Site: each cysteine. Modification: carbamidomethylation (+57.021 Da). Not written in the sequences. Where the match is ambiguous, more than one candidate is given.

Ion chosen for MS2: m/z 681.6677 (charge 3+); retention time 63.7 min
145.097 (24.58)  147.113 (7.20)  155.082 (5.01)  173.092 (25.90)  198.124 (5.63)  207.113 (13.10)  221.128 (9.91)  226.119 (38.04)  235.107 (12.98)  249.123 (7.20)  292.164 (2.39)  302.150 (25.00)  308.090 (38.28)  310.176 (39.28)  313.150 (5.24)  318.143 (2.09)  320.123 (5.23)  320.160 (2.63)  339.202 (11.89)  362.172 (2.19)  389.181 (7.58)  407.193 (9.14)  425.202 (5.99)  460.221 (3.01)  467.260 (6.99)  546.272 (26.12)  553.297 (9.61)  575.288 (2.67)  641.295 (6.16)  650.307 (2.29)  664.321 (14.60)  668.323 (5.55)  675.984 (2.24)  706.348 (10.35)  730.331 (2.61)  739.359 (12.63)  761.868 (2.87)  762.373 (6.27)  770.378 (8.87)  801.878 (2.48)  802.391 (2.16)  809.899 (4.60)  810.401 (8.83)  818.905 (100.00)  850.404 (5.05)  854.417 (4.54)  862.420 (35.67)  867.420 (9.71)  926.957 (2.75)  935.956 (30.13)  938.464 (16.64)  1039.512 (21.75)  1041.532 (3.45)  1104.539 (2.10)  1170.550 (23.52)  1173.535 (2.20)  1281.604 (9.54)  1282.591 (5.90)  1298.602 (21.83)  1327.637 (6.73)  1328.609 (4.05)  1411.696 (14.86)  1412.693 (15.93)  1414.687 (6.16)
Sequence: ATFSPQIQMTAQADKDYK
ID confidence: 99%
Modifications: none
Formula: C89H139N23O30S
Monoisotopic mass: 2041.9779 Da
Mass error: +1.7 ppm
Intensity explained: 80%
Bond coverage: 16 of 17
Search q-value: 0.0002
Protein match: Putative alpha-macroglobulin (A0A4D5RM39)
Location: 498-515
Taxon: Ixodes scapularis
Residues the ladder does not order: A1-T2
Fragment ions:
y1+: 147.113
y2+: 310.176
y3+: 425.202
y4+: 553.297
y5+: 668.323
y6+: 739.359
y7+: 867.420
y8+: 938.464
y9+: 1039.512
y10+: 1170.550
y11+: 1298.602
y12+: 1411.696
y12++: 706.348
y13++: 770.378
y14++: 818.905
y15++: 862.420
y16++: 935.956
b2+: 173.092
b3+: 320.160
b4+: 407.193
b15++: 809.899
y11-NH3++: 641.295
y13-NH3++: 761.868
y16-H2O++: 926.957
b2-H2O+: 155.082
b3-H2O+: 302.150
b4-H2O+: 389.181
a2+: 145.097
a3+: 292.164
int PQ-CO: 198.124
int FS-CO: 207.113
int TF-CO: 221.128
int PQ: 226.119
int FS: 235.107
int TF: 249.123
int SPQ: 313.150
int PQI: 339.202
int FSPQ: 460.221
int PQIQ: 467.260
b15++ iso1: 810.401
y12+ iso1: 1412.693

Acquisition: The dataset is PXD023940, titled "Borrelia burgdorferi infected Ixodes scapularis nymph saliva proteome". Proteins were cut into peptides with trypsin. Spectrometer: Q Exactive.